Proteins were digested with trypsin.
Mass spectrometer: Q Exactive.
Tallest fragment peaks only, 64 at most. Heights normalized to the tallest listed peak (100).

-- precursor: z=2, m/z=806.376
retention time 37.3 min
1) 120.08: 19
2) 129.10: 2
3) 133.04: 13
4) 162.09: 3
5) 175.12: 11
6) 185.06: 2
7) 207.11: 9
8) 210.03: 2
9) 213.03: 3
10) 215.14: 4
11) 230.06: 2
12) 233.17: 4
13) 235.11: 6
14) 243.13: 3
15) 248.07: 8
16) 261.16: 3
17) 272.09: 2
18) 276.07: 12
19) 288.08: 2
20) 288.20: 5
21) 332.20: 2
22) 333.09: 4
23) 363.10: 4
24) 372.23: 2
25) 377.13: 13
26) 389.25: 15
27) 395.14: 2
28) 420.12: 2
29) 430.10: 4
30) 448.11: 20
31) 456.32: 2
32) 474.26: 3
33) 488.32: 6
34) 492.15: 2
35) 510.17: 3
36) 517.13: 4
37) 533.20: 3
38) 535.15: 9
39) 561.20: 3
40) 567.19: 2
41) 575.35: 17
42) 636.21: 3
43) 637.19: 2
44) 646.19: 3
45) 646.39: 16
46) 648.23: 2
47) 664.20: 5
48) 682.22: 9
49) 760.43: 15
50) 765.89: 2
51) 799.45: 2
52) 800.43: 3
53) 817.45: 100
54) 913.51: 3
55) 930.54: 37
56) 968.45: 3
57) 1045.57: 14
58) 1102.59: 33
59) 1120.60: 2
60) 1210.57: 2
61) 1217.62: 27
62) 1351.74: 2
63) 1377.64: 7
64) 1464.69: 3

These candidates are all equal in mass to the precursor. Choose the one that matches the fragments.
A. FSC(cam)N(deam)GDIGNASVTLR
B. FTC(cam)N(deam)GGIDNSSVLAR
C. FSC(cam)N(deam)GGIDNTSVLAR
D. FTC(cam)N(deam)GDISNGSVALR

FSC(cam)N(deam)GDIGNASVTLR, labeled A. Ion matches (b and y): 19 for A, 2 for B, 12 for C and 3 for D.

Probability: 99%
Assigned peaks: imm. F 120.08; imm. C(cam) 133.04; y_1 175.12; a_2 207.11; TL internal 215.14; SC(cam)-H2O internal 230.06; b_2 235.11; SC(cam) internal 248.07; C(cam)N(deam) internal 276.07; N(deam)GD internal 288.08; y_2 288.20; C(cam)N(deam)G internal 333.09; SC(cam)N(deam) internal 363.10; y_3-NH3 372.23; b_3-H2O 377.13; y_3 389.25; b_3 395.14; SC(cam)N(deam)G internal 420.12; C(cam)N(deam)GD internal 448.11; y_4 488.32; b_4-H2O 492.15; b_4 510.17; b_5 567.19; y_5 575.35; y_6 646.39; b_6-H2O 664.20; b_6 682.22; y_7 760.43; y_8-H2O 799.45; y_8-NH3 800.43; y_8 817.45; y_9-NH3 913.51; y_9 930.54; y_10 1045.57; y_11 1102.59; y_12 1217.62; y_13 1377.64; y_14 1464.69